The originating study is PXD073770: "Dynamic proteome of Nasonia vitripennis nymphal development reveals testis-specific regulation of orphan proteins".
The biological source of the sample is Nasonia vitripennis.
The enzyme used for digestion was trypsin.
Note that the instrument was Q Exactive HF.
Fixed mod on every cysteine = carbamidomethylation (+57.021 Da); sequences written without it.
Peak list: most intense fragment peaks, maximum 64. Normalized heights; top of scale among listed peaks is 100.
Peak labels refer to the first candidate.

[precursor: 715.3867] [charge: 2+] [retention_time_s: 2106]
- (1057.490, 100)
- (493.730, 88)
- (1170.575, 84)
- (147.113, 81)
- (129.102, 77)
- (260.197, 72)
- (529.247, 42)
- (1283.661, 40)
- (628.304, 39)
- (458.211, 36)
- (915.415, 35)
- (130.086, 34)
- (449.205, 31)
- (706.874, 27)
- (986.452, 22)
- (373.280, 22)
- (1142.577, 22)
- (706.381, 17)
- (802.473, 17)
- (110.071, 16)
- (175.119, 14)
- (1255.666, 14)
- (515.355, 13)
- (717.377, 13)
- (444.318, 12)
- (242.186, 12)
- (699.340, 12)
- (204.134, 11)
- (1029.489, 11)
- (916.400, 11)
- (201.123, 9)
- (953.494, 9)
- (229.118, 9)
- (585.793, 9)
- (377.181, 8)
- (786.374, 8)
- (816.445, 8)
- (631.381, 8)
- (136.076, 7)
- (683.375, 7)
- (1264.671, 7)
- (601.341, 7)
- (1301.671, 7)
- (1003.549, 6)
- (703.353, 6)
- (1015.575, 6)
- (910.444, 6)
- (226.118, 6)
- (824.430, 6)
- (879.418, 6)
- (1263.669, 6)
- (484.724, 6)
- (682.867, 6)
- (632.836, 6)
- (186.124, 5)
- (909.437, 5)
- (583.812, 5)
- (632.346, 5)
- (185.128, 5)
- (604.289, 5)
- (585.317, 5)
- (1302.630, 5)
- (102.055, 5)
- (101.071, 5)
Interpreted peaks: y1 at 147.11; y2 at 260.20; y3 at 373.28; y4 at 444.32; y5 at 515.36; y8 at 802.47; b6 at 628.30; b7 at 699.34; b8 at 786.37; b9 at 915.42; b9^2+ at 458.21; b10 at 986.45; b10^2+ at 493.73; b11 at 1057.49; b11^2+ at 529.25; b12 at 1170.58; b12^2+ at 585.79; b13 at 1283.66; y1-H2O at 129.10; y1-NH3 at 130.09; y2-H2O at 242.19; b9-H2O^2+ at 449.21; b10-H2O^2+ at 484.72; a11 at 1029.49; a12 at 1142.58; a13 at 1255.67; precursor-H2O^2+ at 706.38; precursor-NH3^2+ at 706.87; int AL at 185.13; int EV-CO at 201.12; int EV at 229.12; Imm-E at 102.06
Candidate: REVAGDASEAALLK [high, 99%]
PTMs: none | Share of listed intensity explained: 81% | Neutral mass: 1428.759 Da